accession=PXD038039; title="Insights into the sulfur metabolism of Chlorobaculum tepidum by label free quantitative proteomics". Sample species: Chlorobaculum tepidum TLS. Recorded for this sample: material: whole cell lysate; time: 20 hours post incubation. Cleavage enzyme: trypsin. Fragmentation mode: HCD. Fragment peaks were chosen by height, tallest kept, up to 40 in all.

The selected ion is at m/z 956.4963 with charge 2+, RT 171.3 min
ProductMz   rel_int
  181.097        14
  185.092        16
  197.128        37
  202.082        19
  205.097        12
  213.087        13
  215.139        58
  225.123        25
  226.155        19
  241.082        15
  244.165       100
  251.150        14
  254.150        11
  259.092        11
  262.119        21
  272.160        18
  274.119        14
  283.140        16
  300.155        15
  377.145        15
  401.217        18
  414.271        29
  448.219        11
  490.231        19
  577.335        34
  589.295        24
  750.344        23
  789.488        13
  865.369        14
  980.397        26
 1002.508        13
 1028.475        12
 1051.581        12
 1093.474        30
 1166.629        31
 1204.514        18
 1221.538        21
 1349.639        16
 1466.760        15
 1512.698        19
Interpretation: EIGFNSVNFDLVYGLPK, 90%
Mods: none
Formula: C90H134N20O26
Explained intensity: 43%
Bonds covered: 6 of 16
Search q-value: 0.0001
Source protein: Coproporphyrinogen-III oxidase (hemN, Q8KFF5)
Taxon: Chlorobaculum tepidum
Order taken from the database: E1-G3, F4-N8, F9-D10, L11-V12, G14-L15, P16-K17
Fragment matches:
y2	244.17
y4	414.27
y5	577.34
y7	789.49
y9	1051.58
b3	300.16
y2-H2O	226.16
b2-H2O	225.12
a2	215.14
a3	272.16
internal NFD	377.15
internal FNSV	448.22
internal NFDL	490.23